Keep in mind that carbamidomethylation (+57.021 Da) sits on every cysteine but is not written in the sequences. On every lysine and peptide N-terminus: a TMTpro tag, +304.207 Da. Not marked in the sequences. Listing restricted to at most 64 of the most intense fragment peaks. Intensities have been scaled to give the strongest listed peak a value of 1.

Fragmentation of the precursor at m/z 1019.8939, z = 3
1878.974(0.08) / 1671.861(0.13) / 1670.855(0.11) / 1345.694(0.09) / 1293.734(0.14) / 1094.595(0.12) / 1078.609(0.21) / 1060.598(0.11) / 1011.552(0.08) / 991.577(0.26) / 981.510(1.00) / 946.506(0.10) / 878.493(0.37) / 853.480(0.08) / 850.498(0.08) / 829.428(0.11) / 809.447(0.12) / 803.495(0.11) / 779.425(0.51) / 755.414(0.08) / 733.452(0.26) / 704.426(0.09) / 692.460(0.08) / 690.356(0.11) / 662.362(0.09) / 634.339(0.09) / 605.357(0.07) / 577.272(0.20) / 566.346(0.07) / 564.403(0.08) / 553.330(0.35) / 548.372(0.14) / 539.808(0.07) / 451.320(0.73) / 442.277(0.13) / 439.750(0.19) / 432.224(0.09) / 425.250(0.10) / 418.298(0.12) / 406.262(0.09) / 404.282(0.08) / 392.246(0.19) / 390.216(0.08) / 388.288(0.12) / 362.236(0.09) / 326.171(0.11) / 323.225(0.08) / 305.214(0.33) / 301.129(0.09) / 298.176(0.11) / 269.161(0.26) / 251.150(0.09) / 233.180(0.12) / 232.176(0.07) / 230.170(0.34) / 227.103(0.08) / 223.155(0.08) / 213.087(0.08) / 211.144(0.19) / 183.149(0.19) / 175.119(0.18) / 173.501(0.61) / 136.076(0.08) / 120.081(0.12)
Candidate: TFPEVISPLVPLDNHIPENAQPGIR
Probability correct: 99%
Mods: only the fixed ones | Molecular formula: C133[13C]7H222N34[15N]2O40 | Theoretical neutral mass: 3056.6620 Da | Precursor error: -0.7 ppm | From protein: Syndecan-4 (Sdc4, P34901) | Location: 78-102
Peaks accounted for: F immonium (120.08), y1 (175.12), internal ISP (298.18), intact tag (305.21), internal PEV (326.17), b1 (406.26), y4-NH3 (425.25), y4 (442.28), b2 (553.33), internal PLDNH (577.27), internal PLDNHI (690.36), y7 (755.41), b4 (779.43), a5 (850.50), b5 (878.49), y9 (981.51), b6 (991.58), b7-H2O (1060.60), b7 (1078.61), y10 (1094.60), y12 (1345.69), y15 (1670.86), y15 M+1 (1671.86)

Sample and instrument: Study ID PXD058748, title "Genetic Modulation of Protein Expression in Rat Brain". The sample under study is from Rattus norvegicus. For digestion, trypsin was used. Fragmentation by HCD; spectra measured on Orbitrap Fusion.